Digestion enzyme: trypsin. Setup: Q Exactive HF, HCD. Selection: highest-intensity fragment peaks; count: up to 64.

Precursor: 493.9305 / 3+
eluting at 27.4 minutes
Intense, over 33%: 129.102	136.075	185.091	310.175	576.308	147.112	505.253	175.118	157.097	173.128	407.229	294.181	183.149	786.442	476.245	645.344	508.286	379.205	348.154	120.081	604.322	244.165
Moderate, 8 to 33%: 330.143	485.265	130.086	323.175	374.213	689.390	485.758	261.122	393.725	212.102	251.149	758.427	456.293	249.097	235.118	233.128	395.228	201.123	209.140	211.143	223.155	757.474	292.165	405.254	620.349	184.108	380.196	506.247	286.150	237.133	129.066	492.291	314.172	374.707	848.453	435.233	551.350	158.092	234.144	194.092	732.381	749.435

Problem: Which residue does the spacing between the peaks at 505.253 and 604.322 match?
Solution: With a residue mass of 99.068, valine (V) matches the gap of 99.069.

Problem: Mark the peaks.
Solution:
175.12 → y1
374.21 → y3
505.25 → y4
604.32 → y5
732.38 → y6
379.21 → b3
492.29 → b4
620.35 → b5
374.71 → b6²⁺
158.09 → y1-NH3
286.15 → y2-NH3

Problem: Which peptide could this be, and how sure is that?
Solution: LQHIQQQVMAQR, 99%

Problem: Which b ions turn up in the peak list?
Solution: b3, b4, b5 and b6.

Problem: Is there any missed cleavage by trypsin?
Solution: Zero.

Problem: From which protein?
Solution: Transcription intermediary factor 1-alpha (Trim24, Q64127), residues 470 to 481.

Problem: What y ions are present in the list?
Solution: y1, y3, y4, y5 and y6.